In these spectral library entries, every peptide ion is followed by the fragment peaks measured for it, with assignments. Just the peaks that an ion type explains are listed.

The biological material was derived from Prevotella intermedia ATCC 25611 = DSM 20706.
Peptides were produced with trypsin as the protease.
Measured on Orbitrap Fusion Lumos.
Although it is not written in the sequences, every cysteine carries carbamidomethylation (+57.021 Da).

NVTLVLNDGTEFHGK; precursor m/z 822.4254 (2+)
mz 110.071 intens 12 = imm H
mz 120.080 intens 19 = imm F
mz 129.102 intens 18 = y1-H2O
mz 147.113 intens 12 = y1
mz 186.124 intens 92 = a2
mz 187.144 intens 30 = internal TL-CO
mz 204.134 intens 15 = y2
mz 214.119 intens 78 = b2
mz 215.139 intens 39 = internal TL
mz 285.134 intens 12 = internal FH
mz 296.196 intens 10 = internal VTL-H2O
mz 297.156 intens 100 = b3-H2O
mz 298.140 intens 11 = b3-NH3
mz 314.208 intens 31 = internal VTL
mz 315.166 intens 49 = b3
mz 341.193 intens 48 = y3
mz 410.240 intens 62 = b4-H2O
mz 428.251 intens 30 = b4
mz 488.261 intens 33 = y4
mz 527.318 intens 15 = b5
mz 775.375 intens 55 = y7
mz 890.399 intens 17 = y8
mz 1004.444 intens 55 = y9
mz 1099.517 intens 16 = y10-H2O
mz 1117.528 intens 98 = y10
mz 1199.578 intens 9 = y11-NH3
mz 1200.582 intens 9 = y11-NH3 iso1
mz 1216.597 intens 57 = y11
mz 1329.678 intens 28 = y12
mz 1430.724 intens 33 = y13
ID confidence: 0.99